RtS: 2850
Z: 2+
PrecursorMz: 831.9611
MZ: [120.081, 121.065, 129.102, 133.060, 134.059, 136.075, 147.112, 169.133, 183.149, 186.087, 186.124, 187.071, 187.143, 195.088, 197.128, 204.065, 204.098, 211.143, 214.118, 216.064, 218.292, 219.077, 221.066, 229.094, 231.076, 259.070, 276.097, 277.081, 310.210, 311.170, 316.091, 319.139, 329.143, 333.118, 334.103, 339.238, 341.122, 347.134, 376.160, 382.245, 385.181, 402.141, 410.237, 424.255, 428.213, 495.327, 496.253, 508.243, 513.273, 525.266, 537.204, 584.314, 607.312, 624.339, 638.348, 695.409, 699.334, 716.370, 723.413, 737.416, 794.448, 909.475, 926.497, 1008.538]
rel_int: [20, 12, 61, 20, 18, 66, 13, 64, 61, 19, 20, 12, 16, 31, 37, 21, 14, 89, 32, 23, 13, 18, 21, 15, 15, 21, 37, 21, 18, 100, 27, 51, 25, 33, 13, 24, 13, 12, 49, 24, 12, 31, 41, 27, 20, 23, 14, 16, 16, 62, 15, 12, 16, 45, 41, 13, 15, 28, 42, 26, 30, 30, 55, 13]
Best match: IPVNVDVPIKGNNVAN (99%)
PTMs: none
Formula: C73H123N21O23
Theoretical neutral mass: 1661.9101 Da
Explained intensity: 41%
Bond coverage: 8 of 15
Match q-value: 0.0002
Measured neutral mass: 1661.908 Da
Peptide ends: one end was not made by the enzyme
Fragment matches: y1 at 133.060 | y2 at 204.098 | y7 at 716.370 | y9 at 926.497 | b2 at 211.143 | b3 at 310.210 | b4 at 424.255 | b6 at 638.348 | b7 at 737.416 | y2-H2O at 186.087 | y2-NH3 at 187.071 | y7-NH3 at 699.334 | y9-NH3 at 909.475 | y10-NH3 at 1008.538 | a2 at 183.149 | int(PVN) at 311.170 | int(NVD) at 329.143 | int(PIK) at 339.238 | int(GNNV) at 385.181 | int(PVNV) at 410.237 | int(VNVD) at 428.213 | int(PVNVD) at 525.266

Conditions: Sample conditions: material: conidial surface peptides (trypsin shaving); medium: potato dextrose agar. Digest: trypsin. Spectra were acquired on Q Exactive HF.